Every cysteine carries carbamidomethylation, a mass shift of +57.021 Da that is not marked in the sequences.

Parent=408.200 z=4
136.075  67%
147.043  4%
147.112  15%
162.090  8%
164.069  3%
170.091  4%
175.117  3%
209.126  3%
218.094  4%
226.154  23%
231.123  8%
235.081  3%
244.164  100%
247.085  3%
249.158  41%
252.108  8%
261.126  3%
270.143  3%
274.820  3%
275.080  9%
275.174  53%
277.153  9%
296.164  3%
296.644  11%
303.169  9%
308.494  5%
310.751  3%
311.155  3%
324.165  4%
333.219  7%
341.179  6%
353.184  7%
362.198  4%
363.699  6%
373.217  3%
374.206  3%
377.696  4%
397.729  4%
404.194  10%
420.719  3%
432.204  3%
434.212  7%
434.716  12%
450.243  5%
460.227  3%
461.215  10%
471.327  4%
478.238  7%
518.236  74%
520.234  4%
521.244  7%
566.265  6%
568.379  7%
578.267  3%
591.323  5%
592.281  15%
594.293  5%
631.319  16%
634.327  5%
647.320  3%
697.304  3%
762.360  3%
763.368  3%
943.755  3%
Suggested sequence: no reliable match
Observed mass: 1628.771 Da

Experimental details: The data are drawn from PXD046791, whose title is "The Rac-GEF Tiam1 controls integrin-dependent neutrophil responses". Taxonomy: Mus musculus. Digestion was done with trypsin. Acquisition details: instrument Orbitrap Fusion Lumos, fragmentation HCD.